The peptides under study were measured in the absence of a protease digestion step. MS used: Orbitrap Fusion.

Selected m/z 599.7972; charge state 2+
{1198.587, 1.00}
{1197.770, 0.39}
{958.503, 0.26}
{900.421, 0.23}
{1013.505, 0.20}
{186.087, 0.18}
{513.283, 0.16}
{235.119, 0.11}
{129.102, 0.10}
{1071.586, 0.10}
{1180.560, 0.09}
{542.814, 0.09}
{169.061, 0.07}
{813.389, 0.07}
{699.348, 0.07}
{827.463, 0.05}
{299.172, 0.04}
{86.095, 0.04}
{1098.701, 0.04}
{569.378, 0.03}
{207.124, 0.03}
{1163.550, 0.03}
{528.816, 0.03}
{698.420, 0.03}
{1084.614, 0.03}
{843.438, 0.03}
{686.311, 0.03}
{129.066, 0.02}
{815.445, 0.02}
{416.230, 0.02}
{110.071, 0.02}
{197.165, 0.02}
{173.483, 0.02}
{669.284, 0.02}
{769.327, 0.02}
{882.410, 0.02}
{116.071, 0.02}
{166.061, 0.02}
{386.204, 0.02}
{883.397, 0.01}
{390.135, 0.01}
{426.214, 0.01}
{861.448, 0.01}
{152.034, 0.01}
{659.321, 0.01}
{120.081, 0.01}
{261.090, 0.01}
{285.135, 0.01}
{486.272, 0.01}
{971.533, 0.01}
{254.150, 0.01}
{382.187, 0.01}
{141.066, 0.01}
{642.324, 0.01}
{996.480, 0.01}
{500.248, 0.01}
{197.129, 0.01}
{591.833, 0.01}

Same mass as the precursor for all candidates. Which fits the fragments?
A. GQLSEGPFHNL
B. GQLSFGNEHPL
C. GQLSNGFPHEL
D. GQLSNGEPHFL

GQLSNGEPHFL, candidate D.

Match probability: 99%
Ion assignments: [(416.230, "y(3)"), (513.283, "y(4)"), (642.324, "y(5)"), (699.348, "y(6)"), (813.389, "y(7)"), (900.421, "y(8)"), (1013.505, "y(9)"), (186.087, "b(2)"), (299.172, "b(3)"), (386.204, "b(4)"), (500.248, "b(5)"), (686.311, "b(7)"), (882.410, "y(8)-H2O"), (883.397, "y(8)-NH3"), (996.480, "y(9)-NH3"), (169.061, "b(2)-NH3"), (669.284, "b(7)-NH3"), (1198.587, "p"), (382.187, "PHF internal"), (86.095, "imm(L/I)"), (110.071, "imm(H)"), (120.081, "imm(F)")]